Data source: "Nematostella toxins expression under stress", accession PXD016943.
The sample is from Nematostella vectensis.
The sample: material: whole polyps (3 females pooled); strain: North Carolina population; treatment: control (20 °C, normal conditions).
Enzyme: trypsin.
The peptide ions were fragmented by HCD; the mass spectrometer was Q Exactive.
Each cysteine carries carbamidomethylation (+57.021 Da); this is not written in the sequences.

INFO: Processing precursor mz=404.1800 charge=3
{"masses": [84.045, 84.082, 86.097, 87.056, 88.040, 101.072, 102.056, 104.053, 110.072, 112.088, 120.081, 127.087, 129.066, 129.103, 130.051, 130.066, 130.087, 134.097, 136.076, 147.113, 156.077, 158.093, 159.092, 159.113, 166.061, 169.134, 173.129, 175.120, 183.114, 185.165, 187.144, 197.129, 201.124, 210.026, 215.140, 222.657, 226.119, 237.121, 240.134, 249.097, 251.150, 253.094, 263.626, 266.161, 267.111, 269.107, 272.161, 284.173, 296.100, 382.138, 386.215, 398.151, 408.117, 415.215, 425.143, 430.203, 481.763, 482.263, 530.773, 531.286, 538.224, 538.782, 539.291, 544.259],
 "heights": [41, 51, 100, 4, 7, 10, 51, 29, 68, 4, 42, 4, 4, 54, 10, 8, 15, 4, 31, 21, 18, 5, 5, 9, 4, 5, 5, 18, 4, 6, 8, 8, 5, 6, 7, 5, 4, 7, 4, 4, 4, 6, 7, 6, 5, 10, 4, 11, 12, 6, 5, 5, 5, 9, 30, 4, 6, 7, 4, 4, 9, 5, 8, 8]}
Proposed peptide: [Carbamyl]-DHELEEMHK
Estimated probability: 70%
Alternatives: n/a
Precursor neutral mass: 1209.518 Da
Fragment ions:
y1: 147.113
y2: 284.173
y3: 415.215
y4: 544.259
b2: 296.100
b3: 425.143
b4: 538.224
y1-H2O: 129.103
y1-NH3: 130.087
y2-H2O: 266.161
y4-H2O²⁺: 263.626
EMH internal: 398.151
imm(E-H2O): 84.045
imm(K-NH3): 84.082
imm(L/I): 86.097
imm(D): 88.040
imm(E): 102.056
imm(M): 104.053
imm(H): 110.072